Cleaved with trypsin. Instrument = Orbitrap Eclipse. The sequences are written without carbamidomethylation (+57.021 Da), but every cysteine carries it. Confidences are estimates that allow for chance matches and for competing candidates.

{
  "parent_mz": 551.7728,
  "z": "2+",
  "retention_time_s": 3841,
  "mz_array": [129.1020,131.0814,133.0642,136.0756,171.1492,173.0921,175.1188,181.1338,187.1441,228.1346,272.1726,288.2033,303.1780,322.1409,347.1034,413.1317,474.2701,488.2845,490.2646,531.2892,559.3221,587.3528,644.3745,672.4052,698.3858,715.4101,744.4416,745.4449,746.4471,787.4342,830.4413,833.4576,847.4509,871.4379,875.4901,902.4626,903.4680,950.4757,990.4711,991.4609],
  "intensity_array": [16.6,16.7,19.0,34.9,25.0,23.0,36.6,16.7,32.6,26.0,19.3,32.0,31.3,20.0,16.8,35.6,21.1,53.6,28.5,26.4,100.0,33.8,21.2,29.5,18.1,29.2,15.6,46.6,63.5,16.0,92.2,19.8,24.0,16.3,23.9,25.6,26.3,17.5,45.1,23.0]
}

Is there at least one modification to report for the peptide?
No, there is none to report.

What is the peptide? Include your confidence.
EADDLAAELR
ID confidence: very strong

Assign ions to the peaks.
{"a2": 173.09, "y1": 175.12, "y2": 288.20, "b4-H2O": 413.13, "y4": 488.28, "y5": 559.32, "y6": 672.41, "y7": 787.43, "y8": 902.46, "y8 M+1": 903.47}

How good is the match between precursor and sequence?
The expected m/z is 551.7724, making the error +0.8 ppm.

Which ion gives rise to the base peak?
m/z 559.3221 = y5; the last 5 residues (AAELR), charge 1+.